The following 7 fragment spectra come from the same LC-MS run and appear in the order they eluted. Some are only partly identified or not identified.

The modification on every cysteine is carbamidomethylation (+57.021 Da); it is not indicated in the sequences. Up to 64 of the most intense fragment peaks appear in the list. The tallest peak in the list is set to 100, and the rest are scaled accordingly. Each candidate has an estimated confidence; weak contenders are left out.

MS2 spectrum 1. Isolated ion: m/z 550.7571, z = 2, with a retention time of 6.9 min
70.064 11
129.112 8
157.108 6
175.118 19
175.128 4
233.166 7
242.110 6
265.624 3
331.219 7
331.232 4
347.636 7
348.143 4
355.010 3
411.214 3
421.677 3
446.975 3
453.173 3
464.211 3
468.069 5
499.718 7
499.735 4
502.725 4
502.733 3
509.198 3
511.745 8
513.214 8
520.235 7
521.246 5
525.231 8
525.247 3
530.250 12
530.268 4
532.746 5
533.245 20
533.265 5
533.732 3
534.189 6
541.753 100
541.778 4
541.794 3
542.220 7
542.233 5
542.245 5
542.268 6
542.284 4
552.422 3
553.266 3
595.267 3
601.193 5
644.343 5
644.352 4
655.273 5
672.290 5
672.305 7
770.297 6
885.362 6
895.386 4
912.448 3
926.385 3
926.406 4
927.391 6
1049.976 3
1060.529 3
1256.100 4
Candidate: none found
Neutral mass: 1099.500 Da

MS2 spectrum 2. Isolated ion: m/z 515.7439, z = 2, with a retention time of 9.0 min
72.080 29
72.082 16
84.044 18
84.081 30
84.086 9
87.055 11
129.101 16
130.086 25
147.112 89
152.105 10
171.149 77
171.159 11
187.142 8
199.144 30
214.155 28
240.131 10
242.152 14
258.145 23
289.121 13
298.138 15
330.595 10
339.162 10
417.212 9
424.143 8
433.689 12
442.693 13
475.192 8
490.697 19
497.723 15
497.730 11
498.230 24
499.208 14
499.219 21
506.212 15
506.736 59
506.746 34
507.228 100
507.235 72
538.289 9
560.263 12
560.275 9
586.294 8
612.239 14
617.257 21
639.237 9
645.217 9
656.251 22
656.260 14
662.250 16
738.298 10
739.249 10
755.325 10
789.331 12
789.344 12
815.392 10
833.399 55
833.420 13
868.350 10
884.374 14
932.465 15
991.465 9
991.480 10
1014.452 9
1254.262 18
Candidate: QINDYVEK plus a sodium ion in place of a proton (+21.982 Da), site not determined
Match confidence: 90%
Not ruled out: n/a
From protein: Alpha-1-antitrypsin (SERPINA1, P01009)
Residues: 180-187
Neutral mass: 1029.473 Da
Peak identities:
72.080 29 V immonium
72.082 16 none
84.044 18 E-H2O immonium
84.081 30 K-NH3 immonium
84.086 9 none
87.055 11 N immonium
129.101 16 y1-H2O
130.086 25 y1-NH3
147.112 89 y1
152.105 10 none
171.149 77 none
171.159 11 none
187.142 8 none
199.144 30 none
214.155 28 a2
240.131 10 none
242.152 14 b2
258.145 23 y2-H2O
289.121 13 none
298.138 15 none
330.595 10 none
339.162 10 b3-NH3
417.212 9 none
424.143 8 none
433.689 12 none
442.693 13 none
475.192 8 b4-H2O
490.697 19 none
497.723 15 none
497.730 11 none
498.230 24 none
499.208 14 none
499.219 21 none
506.212 15 none
506.736 59 p-H2O++
506.746 34 none
507.228 100 p-NH3++
507.235 72 p-H2O++ isotope
538.289 9 y4
560.263 12 none
560.275 9 none
586.294 8 none
612.239 14 none
617.257 21 none
639.237 9 b5-NH3
645.217 9 none
656.251 22 none
656.260 14 b5
662.250 16 none
738.298 10 b6-NH3
739.249 10 none
755.325 10 b6
789.331 12 none
789.344 12 y6
815.392 10 none
833.399 55 none
833.420 13 none
868.350 10 none
884.374 14 b7
932.465 15 none
991.465 9 none
991.480 10 none
1014.452 9 none
1254.262 18 none

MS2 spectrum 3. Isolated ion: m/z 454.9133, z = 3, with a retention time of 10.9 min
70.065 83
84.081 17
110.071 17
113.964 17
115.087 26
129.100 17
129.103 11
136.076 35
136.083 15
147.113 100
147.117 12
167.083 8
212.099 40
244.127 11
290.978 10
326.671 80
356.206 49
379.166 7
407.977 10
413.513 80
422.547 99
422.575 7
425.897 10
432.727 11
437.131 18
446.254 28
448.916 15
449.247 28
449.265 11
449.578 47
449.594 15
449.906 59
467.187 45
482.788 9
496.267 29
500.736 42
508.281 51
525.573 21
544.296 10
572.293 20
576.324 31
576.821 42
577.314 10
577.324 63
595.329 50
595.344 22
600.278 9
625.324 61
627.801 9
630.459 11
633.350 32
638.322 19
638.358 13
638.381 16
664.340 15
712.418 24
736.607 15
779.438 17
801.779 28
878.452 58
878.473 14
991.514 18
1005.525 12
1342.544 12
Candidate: PNHFRPAGLPEK
Match confidence: 40%
Not ruled out: n/a
Neutral mass: 1361.718 Da
Peak identities:
70.065 83 P immonium
84.081 17 K-NH3 immonium
110.071 17 H immonium
113.964 17 none
115.087 26 none
129.100 17 none
129.103 11 y1-H2O
136.076 35 none
136.083 15 none
147.113 100 y1
147.117 12 none
167.083 8 none
212.099 40 b2
244.127 11 none
290.978 10 none
326.671 80 b5++
356.206 49 y7++
379.166 7 none
407.977 10 none
413.513 80 none
422.547 99 none
422.575 7 none
425.897 10 none
432.727 11 none
437.131 18 none
446.254 28 none
448.916 15 p-H2O+++
449.247 28 p-NH3+++
449.265 11 none
449.578 47 none
449.594 15 none
449.906 59 none
467.187 45 none
482.788 9 none
496.267 29 none
500.736 42 none
508.281 51 none
525.573 21 none
544.296 10 b10++
572.293 20 none
576.324 31 y10++
576.821 42 y10++ isotope
577.314 10 none
577.324 63 none
595.329 50 none
595.344 22 none
600.278 9 none
625.324 61 none
627.801 9 none
630.459 11 none
633.350 32 y11++
638.322 19 none
638.358 13 none
638.381 16 none
664.340 15 none
712.418 24 none
736.607 15 none
779.438 17 none
801.779 28 none
878.452 58 none
878.473 14 none
991.514 18 none
1005.525 12 none
1342.544 12 none

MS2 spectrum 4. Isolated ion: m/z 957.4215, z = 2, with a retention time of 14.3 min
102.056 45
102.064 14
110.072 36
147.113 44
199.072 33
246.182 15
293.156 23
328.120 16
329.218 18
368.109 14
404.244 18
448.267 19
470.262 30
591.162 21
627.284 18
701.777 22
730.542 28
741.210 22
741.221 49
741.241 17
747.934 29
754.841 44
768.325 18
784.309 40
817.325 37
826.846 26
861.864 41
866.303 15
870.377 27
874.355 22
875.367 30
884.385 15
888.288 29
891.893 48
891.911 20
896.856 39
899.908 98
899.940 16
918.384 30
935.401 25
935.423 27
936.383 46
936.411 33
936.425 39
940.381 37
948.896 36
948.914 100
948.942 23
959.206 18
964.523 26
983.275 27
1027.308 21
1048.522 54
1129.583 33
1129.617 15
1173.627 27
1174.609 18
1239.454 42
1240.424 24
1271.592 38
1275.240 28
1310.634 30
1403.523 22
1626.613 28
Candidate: DTEEEDFHVDQVTTVK, carrying a sodium ion in place of a proton (+21.982 Da) at an undetermined site
Match confidence: 90%
Not ruled out: n/a
From protein: Alpha-1-antitrypsin (SERPINA1, P01009)
Residues: 226-241
Neutral mass: 1912.828 Da
Peak identities:
102.056 45 E immonium
102.064 14 none
110.072 36 H immonium
147.113 44 y1
199.072 33 b2-H2O
246.182 15 y2
293.156 23 none
328.120 16 b3-H2O
329.218 18 y3-H2O
368.109 14 none
404.244 18 none
448.267 19 none
470.262 30 none
591.162 21 none
627.284 18 none
701.777 22 none
730.542 28 none
741.210 22 none
741.221 49 b6
741.241 17 none
747.934 29 none
754.841 44 none
768.325 18 none
784.309 40 b13++
817.325 37 none
826.846 26 none
861.864 41 none
866.303 15 none
870.377 27 none
874.355 22 none
875.367 30 b15-H2O++
884.385 15 none
888.288 29 b7
891.893 48 none
891.911 20 none
896.856 39 none
899.908 98 y15++
899.940 16 none
918.384 30 none
935.401 25 none
935.423 27 none
936.383 46 none
936.411 33 none
936.425 39 none
940.381 37 none
948.896 36 none
948.914 100 p-NH3++
948.942 23 none
959.206 18 none
964.523 26 none
983.275 27 none
1027.308 21 none
1048.522 54 none
1129.583 33 none
1129.617 15 none
1173.627 27 y10
1174.609 18 none
1239.454 42 b10
1240.424 24 none
1271.592 38 none
1275.240 28 none
1310.634 30 y11
1403.523 22 none
1626.613 28 none

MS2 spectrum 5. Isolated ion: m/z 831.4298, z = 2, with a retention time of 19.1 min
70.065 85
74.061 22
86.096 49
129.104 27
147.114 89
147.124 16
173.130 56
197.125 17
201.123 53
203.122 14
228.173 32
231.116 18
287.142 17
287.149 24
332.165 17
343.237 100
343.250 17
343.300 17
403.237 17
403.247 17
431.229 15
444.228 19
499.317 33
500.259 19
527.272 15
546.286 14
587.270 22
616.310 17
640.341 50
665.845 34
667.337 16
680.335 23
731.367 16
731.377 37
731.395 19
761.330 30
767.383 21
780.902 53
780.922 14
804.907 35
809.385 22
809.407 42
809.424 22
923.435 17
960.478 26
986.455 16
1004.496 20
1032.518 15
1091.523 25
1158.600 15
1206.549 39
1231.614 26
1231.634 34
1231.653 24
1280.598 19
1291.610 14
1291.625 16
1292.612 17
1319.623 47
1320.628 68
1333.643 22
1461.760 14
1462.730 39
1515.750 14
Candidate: TVMVNIENPEGIPVK and a sodium ion in place of a proton (+21.982 Da), position not fixed by the fragments
Match confidence: 90%
Not ruled out: n/a
From protein: Complement C3 (C3, P01024)
Residues: 162-176
Neutral mass: 1660.845 Da
Peak identities:
70.065 85 P immonium
74.061 22 a1
86.096 49 L/I immonium
129.104 27 y1-H2O
147.114 89 y1
147.124 16 none
173.130 56 a2
197.125 17 none
201.123 53 b2
203.122 14 int VM-CO
228.173 32 y2-H2O
231.116 18 int VM
287.142 17 none
287.149 24 none
332.165 17 b3
343.237 100 y3
343.250 17 none
343.300 17 none
403.237 17 a4
403.247 17 none
431.229 15 b4
444.228 19 int VMVN
499.317 33 none
500.259 19 none
527.272 15 b5-H2O
546.286 14 none
587.270 22 none
616.310 17 y11++
640.341 50 b6-H2O
665.845 34 y12++
667.337 16 none
680.335 23 none
731.367 16 none
731.377 37 y13++
731.395 19 none
761.330 30 none
767.383 21 none
780.902 53 y14++
780.922 14 none
804.907 35 none
809.385 22 b7
809.407 42 none
809.424 22 none
923.435 17 b8
960.478 26 none
986.455 16 none
1004.496 20 y9
1032.518 15 none
1091.523 25 none
1158.600 15 none
1206.549 39 b11
1231.614 26 none
1231.634 34 y11
1231.653 24 none
1280.598 19 none
1291.610 14 none
1291.625 16 a12
1292.612 17 none
1319.623 47 b12
1320.628 68 b12 isotope
1333.643 22 none
1461.760 14 y13
1462.730 39 none
1515.750 14 b14

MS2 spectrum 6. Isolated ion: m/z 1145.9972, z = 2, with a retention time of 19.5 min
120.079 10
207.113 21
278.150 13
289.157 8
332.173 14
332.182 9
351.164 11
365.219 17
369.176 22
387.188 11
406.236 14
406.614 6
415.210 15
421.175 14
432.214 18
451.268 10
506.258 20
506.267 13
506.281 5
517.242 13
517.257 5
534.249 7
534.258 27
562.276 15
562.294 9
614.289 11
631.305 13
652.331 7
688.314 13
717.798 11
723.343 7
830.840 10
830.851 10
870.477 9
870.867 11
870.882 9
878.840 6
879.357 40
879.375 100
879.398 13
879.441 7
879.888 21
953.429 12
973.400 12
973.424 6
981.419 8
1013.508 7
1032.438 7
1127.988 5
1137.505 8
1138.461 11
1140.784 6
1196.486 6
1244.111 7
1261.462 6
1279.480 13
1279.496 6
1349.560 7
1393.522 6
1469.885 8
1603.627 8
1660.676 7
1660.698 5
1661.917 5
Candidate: DLTGFPGPLNDQDN[Deamidated]EDCINR
Match confidence: 65%
Not ruled out: DLTGFPGPLNDQ[Deamidated]DNEDCINR [10%]
Neutral mass: 2289.980 Da
Peak identities for the leading candidate:
120.079 10 F immonium
207.113 21 none
278.150 13 none
289.157 8 y2
332.173 14 none
332.182 9 none
351.164 11 none
365.219 17 int PGPL
369.176 22 b4-H2O
387.188 11 b4
406.236 14 none
406.614 6 none
415.210 15 none
421.175 14 none
432.214 18 none
451.268 10 none
506.258 20 a5
506.267 13 none
506.281 5 none
517.242 13 none
517.257 5 none
534.249 7 none
534.258 27 b5
562.276 15 y4
562.294 9 none
614.289 11 none
631.305 13 b6
652.331 7 none
688.314 13 none
717.798 11 none
723.343 7 none
830.840 10 none
830.851 10 y14++
870.477 9 none
870.867 11 y15-NH3++
870.882 9 none
878.840 6 none
879.357 40 none
879.375 100 y15++
879.398 13 none
879.441 7 none
879.888 21 none
953.429 12 none
973.400 12 none
973.424 6 none
981.419 8 y17++
1013.508 7 none
1032.438 7 none
1127.988 5 none
1137.505 8 p-NH3++
1138.461 11 none
1140.784 6 none
1196.486 6 none
1244.111 7 none
1261.462 6 y10-H2O
1279.480 13 y10
1279.496 6 none
1349.560 7 none
1393.522 6 y11
1469.885 8 none
1603.627 8 none
1660.676 7 y14
1660.698 5 none
1661.917 5 none

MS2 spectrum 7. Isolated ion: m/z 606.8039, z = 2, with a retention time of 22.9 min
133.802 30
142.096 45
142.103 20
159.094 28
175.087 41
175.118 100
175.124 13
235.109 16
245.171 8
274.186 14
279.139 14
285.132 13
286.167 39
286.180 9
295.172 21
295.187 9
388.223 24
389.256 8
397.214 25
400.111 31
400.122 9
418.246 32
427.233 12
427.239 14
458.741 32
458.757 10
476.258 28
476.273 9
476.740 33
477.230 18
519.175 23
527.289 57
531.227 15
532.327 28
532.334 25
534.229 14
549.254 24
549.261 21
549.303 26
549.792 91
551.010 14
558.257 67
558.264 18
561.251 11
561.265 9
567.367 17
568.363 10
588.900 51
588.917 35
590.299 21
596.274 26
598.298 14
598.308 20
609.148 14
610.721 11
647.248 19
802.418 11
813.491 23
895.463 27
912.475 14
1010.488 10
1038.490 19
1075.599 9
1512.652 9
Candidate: DFDFVPPVVR plus a sodium ion in place of a proton (+21.982 Da), site not determined
Match confidence: 40%
Not ruled out: n/a
Neutral mass: 1211.593 Da
Peak identities:
133.802 30 none
142.096 45 none
142.103 20 none
159.094 28 none
175.087 41 none
175.118 100 y1
175.124 13 none
235.109 16 none
245.171 8 none
274.186 14 y2
279.139 14 none
285.132 13 none
286.167 39 none
286.180 9 none
295.172 21 none
295.187 9 none
388.223 24 none
389.256 8 none
397.214 25 none
400.111 31 b3
400.122 9 none
418.246 32 none
427.233 12 none
427.239 14 none
458.741 32 none
458.757 10 none
476.258 28 none
476.273 9 none
476.740 33 none
477.230 18 none
519.175 23 none
527.289 57 none
531.227 15 none
532.327 28 none
532.334 25 none
534.229 14 none
549.254 24 none
549.261 21 none
549.303 26 none
549.792 91 none
551.010 14 none
558.257 67 none
558.264 18 none
561.251 11 none
561.265 9 none
567.367 17 y5
568.363 10 none
588.900 51 none
588.917 35 none
590.299 21 none
596.274 26 none
598.298 14 p-NH3++
598.308 20 none
609.148 14 none
610.721 11 none
647.248 19 none
802.418 11 none
813.491 23 y7
895.463 27 none
912.475 14 none
1010.488 10 a9
1038.490 19 b9
1075.599 9 y9
1512.652 9 none

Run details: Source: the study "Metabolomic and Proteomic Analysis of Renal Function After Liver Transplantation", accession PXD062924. Taxonomy: Homo sapiens. Serum from liver transplant recipients with normal or impaired kidney function after transplantation, plus one patient whose kidney function recovered, was profiled by untargeted metabolomics and proteomics at 2 and 5 weeks post-transplant. The runs deposited here are repeated iterative MS/MS acquisitions of a pooled, albumin and immunoglobulin depleted serum digest used for peptide identification. Recorded for this sample: run type: pooled QC; method: iterative MS/MS, 8 µl injection, HSA/immunoglobulin depleted. Cleavage enzyme: trypsin. Precursor fragmentation: CID.